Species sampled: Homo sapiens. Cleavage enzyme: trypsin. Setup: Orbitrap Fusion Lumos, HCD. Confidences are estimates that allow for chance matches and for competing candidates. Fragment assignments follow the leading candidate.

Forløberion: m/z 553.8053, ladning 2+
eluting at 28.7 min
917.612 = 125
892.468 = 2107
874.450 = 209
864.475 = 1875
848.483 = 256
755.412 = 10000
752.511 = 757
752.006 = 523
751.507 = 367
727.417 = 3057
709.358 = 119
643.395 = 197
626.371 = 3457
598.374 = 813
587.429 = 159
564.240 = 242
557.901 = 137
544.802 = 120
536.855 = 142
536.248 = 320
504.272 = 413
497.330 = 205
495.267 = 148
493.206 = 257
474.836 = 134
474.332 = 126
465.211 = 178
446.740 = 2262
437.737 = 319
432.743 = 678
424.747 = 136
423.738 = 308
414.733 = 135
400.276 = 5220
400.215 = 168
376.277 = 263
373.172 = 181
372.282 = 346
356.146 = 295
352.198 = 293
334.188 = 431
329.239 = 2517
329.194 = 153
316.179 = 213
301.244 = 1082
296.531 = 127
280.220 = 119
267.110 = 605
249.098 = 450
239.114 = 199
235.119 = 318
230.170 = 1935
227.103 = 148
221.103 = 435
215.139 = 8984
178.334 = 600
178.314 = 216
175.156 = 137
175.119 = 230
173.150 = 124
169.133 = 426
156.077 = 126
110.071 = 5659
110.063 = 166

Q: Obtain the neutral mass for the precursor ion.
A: 1105.596 Da, the result of (m/z minus 1.00728) times 2.

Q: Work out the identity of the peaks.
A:
- 215.139: y2 +PV
- 352.198: y3 +H
- 329.239: b1 +(+229.16)-V
- 400.276: b2 +A
- 497.330: b3 +P
- 626.371: b4 +E
- 755.412: b5 +E
- 892.468: b6 +H
- 446.740: b6 2+
- 495.267: b7 2+ +P
- 334.188: y3-H2O
- 437.737: b6-H2O 2+
- 301.244: a1
- 372.282: a2
- 598.374: a4
- 727.417: a5
- 864.475: a6
- 544.802: prec-H2O 2+
- 227.103: internal-PE
- 235.119: internal-HP
- 239.114: internal-EH-CO
- 249.098: internal-EH-H2O
- 267.110: internal-EH
- 356.146: internal-PEE
- 493.206: internal-PEEH
- 110.071: Imm-H
- 230.170: intact tag

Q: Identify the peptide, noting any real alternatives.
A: (+229.16)-VAPEEHPV
Confidence: 99%